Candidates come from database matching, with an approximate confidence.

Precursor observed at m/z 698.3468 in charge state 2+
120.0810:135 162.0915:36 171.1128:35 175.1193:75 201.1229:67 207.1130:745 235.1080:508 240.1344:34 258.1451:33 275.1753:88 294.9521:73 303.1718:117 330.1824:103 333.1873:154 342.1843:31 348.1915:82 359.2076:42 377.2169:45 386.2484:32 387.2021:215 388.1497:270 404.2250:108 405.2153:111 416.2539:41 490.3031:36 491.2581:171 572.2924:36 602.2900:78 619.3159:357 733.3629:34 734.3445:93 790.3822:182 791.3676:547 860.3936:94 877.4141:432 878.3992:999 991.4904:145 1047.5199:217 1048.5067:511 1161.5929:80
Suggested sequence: SFLGLSGN[Deamidated]QSAGTR (98%)
Modified residues: deamidation on N8
Elemental formula: C58H94N18O22
Share of listed intensity explained: 81%
Backbone bonds with an ion: 11 of 13
Protein: Uncharacterized protein C9orf43 (C9orf43, Q8TAL5)
Location: 165-178
Species: Homo sapiens
Precursor neutral mass: 1394.679 Da
Stretches of unproven order: S1-F2, G12-T13
Peak labels: 175.1193: y1 +R, 333.1873: y3 +GT, 404.2250: y4 +A, 491.2581: y5 +S, 619.3159: y6 +Q, 734.3445: y7 +N[Deamidated], 791.3676: y8 +G, 878.3992: y9 +S, 991.4904: y10 +L, 1048.5067: y11 +G, 1161.5929: y12 +L, 235.1080: b2 +SF, 348.1915: b3 +L, 405.2153: b4 +G, 602.2900: y6-17, 860.3936: y9-18, 572.2924: y12-18(2+), 330.1824: b3-18, 387.2021: b4-18, 207.1130: a2, 377.2169: a4, 171.1128: LG internal, 201.1229: LS internal, 240.1344: GLS-18 internal, 258.1451: GLS internal, 388.1497: SGN[Deamidated]Q internal, 120.0810: immonium F

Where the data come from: Taxon: Homo sapiens. Protease: trypsin. MS2 fragmentation method: HCD.